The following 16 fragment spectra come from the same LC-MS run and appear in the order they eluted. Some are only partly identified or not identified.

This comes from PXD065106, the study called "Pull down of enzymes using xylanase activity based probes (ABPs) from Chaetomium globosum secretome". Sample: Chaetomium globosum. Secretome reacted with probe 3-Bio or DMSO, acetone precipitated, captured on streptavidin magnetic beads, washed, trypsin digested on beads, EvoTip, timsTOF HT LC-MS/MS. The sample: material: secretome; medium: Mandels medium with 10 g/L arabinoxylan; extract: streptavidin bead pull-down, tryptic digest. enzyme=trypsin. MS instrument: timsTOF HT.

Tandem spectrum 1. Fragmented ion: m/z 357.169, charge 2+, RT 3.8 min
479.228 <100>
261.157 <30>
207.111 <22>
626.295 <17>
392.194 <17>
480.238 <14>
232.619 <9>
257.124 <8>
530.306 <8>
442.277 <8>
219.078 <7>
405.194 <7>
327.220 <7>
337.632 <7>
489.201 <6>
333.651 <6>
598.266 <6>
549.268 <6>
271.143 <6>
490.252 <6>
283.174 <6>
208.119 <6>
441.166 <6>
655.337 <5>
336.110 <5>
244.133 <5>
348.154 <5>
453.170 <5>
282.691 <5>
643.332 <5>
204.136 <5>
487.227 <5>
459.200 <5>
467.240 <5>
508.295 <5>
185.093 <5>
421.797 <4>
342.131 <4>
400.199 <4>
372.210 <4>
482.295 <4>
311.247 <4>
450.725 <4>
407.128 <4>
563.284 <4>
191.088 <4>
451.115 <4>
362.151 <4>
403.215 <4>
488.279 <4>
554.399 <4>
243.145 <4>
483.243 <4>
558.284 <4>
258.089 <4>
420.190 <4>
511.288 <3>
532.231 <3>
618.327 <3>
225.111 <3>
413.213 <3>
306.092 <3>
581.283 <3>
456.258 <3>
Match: SFSMGGK
ID confidence: high, 85%
Bonds covered: 5 of 6
Assignments: 479.23: y5, 261.16: y3, 207.11: a2, 626.30: y6, 392.19: y4, 219.08: SM internal, 244.13: y3-17, 204.14: y2, 243.15: y3-18

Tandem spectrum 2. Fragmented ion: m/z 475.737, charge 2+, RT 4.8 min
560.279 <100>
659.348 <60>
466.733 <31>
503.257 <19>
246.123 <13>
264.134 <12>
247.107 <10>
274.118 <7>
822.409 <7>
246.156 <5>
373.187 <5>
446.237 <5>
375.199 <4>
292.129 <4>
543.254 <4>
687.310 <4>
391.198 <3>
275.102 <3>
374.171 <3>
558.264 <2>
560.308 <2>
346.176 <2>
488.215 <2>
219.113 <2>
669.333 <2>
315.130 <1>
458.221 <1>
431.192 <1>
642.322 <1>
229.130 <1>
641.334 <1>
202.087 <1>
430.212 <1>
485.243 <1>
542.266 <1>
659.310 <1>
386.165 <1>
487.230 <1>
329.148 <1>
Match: unidentified

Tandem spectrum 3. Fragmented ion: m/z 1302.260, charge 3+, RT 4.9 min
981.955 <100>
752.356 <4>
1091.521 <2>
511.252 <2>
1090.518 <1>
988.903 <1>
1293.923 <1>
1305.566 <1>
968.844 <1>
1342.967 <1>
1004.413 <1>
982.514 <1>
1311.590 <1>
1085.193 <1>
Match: unknown

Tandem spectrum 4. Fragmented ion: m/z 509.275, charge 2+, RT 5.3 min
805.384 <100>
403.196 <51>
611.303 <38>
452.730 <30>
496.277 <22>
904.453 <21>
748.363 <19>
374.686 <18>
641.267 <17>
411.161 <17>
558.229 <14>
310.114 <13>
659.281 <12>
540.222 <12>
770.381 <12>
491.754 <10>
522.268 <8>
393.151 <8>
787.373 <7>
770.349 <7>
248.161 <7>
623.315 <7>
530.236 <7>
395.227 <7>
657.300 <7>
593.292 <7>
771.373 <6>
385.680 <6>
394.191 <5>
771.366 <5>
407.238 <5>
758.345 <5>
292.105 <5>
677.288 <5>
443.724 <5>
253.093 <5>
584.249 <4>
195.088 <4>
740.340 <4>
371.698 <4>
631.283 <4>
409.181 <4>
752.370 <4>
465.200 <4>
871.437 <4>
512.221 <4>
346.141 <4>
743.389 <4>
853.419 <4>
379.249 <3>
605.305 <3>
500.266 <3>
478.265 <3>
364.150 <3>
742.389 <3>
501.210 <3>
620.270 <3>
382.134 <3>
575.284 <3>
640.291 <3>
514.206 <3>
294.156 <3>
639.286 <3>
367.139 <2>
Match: none found

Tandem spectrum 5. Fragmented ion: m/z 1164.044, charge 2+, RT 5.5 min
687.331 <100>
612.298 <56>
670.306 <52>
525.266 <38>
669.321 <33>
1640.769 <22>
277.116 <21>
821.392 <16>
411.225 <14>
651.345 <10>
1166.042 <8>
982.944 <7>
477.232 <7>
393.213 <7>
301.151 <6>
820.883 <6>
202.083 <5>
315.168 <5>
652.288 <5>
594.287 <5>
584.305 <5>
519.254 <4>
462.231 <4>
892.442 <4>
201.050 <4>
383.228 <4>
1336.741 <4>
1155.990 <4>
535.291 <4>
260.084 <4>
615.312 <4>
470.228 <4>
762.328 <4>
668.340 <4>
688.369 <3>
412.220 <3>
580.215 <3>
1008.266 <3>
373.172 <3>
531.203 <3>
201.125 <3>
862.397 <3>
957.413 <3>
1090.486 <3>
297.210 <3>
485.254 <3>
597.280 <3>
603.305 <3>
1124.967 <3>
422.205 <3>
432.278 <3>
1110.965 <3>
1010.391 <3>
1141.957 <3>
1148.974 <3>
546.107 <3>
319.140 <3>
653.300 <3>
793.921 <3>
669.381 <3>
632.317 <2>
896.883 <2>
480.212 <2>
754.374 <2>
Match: no peptide assigned

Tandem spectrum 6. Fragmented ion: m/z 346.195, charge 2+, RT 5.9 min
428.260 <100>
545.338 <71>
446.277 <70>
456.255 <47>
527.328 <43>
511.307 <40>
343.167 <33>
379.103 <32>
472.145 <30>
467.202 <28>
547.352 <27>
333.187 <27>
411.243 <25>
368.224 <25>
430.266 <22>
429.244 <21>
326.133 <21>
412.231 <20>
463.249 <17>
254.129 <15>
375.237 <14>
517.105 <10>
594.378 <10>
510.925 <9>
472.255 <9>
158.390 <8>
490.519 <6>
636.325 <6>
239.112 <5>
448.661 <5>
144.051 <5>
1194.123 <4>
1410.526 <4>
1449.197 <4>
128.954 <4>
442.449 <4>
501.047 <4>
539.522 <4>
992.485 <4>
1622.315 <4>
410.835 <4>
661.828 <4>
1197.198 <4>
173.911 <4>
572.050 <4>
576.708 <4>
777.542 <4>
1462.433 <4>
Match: unidentified

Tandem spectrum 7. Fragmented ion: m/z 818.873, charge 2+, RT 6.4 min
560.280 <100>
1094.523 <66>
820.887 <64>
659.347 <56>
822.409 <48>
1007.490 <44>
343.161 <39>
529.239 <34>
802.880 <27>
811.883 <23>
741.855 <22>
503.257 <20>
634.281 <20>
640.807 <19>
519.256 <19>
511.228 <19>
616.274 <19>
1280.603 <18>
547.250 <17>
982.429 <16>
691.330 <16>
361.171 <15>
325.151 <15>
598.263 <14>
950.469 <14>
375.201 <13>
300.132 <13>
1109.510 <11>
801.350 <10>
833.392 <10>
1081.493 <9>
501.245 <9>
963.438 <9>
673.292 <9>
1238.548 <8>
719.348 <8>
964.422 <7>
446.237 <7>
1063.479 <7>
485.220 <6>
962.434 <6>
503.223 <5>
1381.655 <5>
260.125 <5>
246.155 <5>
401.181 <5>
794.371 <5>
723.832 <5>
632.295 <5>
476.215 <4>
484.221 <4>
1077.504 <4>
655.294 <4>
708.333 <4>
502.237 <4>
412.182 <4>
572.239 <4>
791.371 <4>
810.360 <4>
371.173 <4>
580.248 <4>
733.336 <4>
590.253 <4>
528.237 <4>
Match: ANNVEFENGEAWTR
ID confidence: moderate, 80%
Assignments: 300.13: b3, 1109.51: y9, 833.39: y7, 1238.55: y10, 719.35: y6, 962.43: y8, 810.36: precursor-17^2, 528.24: b5

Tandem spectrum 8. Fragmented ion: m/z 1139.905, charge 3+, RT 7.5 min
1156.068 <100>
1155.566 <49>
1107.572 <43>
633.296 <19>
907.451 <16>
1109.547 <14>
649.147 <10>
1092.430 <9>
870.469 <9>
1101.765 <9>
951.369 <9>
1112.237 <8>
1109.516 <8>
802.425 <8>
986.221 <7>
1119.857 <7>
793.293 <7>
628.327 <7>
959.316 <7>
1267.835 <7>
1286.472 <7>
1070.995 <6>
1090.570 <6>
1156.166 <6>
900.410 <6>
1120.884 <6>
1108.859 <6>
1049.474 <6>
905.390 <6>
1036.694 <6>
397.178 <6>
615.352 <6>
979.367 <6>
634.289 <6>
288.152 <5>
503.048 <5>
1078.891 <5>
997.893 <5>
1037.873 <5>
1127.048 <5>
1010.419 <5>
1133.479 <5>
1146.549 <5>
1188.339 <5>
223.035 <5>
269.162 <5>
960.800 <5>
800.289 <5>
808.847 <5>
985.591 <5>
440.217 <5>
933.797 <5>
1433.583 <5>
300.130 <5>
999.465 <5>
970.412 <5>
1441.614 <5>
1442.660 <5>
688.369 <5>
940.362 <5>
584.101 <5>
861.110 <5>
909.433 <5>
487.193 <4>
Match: no reliable match

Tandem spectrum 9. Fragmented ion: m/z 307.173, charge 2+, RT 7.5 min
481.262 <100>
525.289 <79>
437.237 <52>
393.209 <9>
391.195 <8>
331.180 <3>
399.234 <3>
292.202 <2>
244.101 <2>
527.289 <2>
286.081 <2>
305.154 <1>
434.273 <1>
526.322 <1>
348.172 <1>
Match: unidentified

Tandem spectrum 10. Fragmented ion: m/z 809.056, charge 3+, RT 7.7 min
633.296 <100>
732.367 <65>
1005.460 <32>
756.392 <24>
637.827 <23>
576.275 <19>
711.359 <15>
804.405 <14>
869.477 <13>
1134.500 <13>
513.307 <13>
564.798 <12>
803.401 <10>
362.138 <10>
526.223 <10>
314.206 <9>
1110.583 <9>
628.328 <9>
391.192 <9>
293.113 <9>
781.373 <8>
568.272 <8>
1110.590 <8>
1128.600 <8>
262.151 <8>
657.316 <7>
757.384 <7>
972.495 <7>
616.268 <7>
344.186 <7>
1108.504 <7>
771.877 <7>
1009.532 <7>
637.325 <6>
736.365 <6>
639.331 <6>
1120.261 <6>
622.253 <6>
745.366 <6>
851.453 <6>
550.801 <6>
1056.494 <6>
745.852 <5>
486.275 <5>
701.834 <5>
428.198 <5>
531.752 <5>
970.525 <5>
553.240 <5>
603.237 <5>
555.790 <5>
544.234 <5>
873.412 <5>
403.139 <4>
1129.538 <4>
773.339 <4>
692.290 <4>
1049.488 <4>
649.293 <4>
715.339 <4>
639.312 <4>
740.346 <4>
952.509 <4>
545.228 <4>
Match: unassigned

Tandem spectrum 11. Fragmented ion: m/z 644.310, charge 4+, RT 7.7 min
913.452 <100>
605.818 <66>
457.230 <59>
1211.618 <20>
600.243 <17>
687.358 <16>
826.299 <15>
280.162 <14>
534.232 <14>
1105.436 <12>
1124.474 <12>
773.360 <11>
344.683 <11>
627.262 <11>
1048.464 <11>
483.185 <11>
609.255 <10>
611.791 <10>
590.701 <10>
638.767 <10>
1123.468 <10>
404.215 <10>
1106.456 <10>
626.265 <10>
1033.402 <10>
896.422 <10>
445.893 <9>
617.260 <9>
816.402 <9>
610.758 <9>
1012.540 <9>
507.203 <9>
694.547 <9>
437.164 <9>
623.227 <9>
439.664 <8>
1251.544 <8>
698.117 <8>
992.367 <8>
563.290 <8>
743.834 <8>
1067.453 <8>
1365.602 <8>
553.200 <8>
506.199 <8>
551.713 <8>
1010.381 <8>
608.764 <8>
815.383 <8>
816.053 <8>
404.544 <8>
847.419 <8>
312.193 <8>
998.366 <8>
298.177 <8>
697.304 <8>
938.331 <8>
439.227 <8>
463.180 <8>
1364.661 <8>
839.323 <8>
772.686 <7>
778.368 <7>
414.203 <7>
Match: LQSGENHDADPSLPTVPEHDLFR
ID confidence: high, 90%
Bonds covered: 9 of 22
Assignments: 913.45: y7, 605.82: y10^2, 457.23: y7^2, 687.36: y5, 534.23: b10^2, 404.22: y10^3, 626.27: b12^2, 896.42: y7-17, 617.26: b12-18^2, 816.40: y6, 1012.54: y8, 1251.54: b12, 1067.45: b10, 847.42: y15^2, 312.19: LPT internal, 298.18: PSL internal, 778.37: y21^3

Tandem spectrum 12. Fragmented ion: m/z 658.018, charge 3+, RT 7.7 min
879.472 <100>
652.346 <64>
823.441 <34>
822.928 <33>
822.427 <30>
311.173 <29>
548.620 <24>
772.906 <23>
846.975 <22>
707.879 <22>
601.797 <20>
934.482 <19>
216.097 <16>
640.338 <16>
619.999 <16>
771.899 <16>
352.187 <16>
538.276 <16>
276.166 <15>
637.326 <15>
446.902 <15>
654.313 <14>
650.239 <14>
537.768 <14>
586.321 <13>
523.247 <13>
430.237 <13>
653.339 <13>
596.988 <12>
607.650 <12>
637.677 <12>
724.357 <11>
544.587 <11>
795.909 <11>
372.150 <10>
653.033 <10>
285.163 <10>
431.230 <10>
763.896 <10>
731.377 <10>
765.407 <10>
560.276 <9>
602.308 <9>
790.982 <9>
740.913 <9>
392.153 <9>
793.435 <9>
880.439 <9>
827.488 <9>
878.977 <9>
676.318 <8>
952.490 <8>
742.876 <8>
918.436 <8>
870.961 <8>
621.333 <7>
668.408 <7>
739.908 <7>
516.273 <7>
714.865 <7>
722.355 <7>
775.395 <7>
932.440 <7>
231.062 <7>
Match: NTLTQVIQNHVTTM[Oxidation]VTR
ID confidence: very high, 99%
Bonds covered: 10 of 16
Assignments: 652.35: precursor-17^3, 823.44: y7, 822.93: y14^2 M+1, 822.43: y14^2, 311.17: b3-18, 548.62: y14^3, 846.98: y15-64^2, 707.88: y12^2, 601.80: y10^2, 216.10: b2, 640.34: b6-17, 620.00: y16^3, 771.90: y13^2, 276.17: y2, 537.77: y9^2, 430.24: b4, 724.36: y6, 878.98: y15^2, 739.91: y13-64^2

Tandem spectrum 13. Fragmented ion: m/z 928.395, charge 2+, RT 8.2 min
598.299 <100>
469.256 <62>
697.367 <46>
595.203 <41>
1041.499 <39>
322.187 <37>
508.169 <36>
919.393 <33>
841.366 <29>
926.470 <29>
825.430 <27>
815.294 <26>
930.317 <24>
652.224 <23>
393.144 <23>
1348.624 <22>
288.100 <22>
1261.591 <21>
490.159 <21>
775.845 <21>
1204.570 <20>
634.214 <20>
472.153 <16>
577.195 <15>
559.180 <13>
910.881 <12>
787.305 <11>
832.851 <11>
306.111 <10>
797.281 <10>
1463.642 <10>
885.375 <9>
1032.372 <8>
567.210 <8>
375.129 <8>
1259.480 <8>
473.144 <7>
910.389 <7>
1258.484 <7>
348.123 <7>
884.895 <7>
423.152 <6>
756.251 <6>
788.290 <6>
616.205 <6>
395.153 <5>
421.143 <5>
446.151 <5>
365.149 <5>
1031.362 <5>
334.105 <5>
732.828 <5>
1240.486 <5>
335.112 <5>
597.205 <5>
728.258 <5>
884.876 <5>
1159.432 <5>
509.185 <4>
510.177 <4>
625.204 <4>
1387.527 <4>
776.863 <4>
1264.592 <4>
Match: SSMSDSGYDTQVEFFR
ID confidence: very high, 99%
Bonds covered: 14 of 15
Assignments: 598.30: y4, 469.26: y3, 697.37: y5, 595.20: b6, 1041.50: y8, 322.19: y2, 508.17: b5, 919.39: precursor-18^2, 841.37: y14^2, 926.47: y7, 825.43: y6, 815.29: b8, 930.32: b9, 652.22: b7, 393.14: b4, 1348.62: y11, 288.10: b3-18, 1261.59: y10, 490.16: b5-18, 775.85: y13^2, 1204.57: y9, 634.21: b7-18, 577.20: b6-18, 832.85: y14-17^2, 306.11: b3, 797.28: b8-18, 1463.64: y12, 885.38: y15^2 M+1, 567.21: a6, 375.13: b4-18, 1259.48: b12 M+1, 1258.48: b12, 423.15: DSGY internal, 365.15: a4, 1031.36: b10, 334.11: MSD internal, 1240.49: b12-18, 884.88: y15^2, 1159.43: b11, 1387.53: b13

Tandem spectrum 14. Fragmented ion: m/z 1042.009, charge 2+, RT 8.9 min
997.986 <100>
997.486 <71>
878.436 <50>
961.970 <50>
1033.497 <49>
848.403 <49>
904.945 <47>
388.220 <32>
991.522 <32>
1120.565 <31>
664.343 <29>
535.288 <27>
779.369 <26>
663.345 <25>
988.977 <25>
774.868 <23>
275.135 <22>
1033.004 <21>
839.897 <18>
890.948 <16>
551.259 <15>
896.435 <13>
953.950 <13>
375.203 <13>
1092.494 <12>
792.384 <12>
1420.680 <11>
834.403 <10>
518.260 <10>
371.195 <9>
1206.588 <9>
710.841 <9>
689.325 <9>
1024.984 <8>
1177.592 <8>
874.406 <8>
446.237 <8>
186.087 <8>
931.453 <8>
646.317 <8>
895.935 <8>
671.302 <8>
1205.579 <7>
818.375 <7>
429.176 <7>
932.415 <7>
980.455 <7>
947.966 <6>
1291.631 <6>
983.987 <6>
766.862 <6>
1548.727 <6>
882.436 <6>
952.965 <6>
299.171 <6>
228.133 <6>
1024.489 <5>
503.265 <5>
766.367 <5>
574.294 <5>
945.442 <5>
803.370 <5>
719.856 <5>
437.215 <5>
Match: unidentified

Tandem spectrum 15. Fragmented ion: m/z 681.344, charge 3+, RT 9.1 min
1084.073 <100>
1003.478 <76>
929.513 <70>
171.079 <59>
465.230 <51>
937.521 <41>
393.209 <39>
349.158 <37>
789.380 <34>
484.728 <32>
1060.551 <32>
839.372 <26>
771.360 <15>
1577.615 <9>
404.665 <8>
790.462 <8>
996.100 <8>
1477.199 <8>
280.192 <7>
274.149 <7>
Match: not identified

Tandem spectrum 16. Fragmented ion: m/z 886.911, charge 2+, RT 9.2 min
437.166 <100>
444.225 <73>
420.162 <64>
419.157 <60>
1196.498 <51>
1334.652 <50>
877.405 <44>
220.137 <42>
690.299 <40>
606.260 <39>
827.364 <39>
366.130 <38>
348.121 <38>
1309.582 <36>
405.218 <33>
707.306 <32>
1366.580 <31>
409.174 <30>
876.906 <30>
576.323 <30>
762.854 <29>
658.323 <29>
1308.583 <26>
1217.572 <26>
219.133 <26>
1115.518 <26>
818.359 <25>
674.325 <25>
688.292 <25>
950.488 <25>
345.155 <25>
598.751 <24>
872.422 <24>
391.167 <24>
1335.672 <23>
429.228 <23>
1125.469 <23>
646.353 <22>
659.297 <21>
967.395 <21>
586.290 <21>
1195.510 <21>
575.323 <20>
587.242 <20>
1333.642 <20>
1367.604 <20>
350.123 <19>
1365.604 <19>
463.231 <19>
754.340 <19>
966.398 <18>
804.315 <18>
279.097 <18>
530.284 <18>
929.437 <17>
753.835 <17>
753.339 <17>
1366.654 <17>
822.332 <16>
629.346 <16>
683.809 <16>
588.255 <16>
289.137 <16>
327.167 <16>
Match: none found